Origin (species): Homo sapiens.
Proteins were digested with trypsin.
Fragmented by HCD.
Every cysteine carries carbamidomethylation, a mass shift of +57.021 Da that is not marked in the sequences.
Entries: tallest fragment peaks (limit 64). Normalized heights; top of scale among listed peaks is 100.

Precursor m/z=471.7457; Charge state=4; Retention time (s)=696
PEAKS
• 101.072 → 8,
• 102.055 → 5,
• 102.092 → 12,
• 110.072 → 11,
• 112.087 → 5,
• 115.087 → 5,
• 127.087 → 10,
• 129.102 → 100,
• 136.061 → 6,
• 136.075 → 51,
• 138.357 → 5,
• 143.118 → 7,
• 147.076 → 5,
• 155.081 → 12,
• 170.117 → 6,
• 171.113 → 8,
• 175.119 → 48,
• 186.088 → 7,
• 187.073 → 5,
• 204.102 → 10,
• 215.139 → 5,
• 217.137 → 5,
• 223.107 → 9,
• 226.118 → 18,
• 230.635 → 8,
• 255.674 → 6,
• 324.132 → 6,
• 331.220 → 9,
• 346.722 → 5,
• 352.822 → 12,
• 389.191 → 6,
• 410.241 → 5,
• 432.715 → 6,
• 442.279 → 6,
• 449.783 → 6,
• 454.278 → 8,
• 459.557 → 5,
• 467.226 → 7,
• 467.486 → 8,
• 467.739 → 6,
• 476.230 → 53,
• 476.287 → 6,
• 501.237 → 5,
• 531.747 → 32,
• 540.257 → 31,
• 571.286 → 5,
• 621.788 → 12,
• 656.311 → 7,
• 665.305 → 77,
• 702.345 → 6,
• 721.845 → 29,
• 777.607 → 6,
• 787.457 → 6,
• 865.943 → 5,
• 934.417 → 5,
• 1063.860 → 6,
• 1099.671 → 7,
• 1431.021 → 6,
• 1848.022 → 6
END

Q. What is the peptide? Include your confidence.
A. KANKISYQSSSTEERR (99%)

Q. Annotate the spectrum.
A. {"y1+": 175.119, "y2+": 331.220, "y3++": 230.635, "y6++": 389.191, "y7++": 432.715, "y8++": 476.230, "y9++": 540.257, "y10++": 621.788, "y11++": 665.305, "y12++": 721.845, "b4+": 442.279, "y8-NH3+": 934.417, "y8-H2O++": 467.226, "y9-NH3++": 531.747, "precursor-NH3++++": 467.486, "int AN": 186.088, "Imm-Q": 101.072, "Imm-E": 102.055, "Imm-R-NH3": 112.087, "Imm-Y": 136.075, "precursor-NH3++++ iso1": 467.739}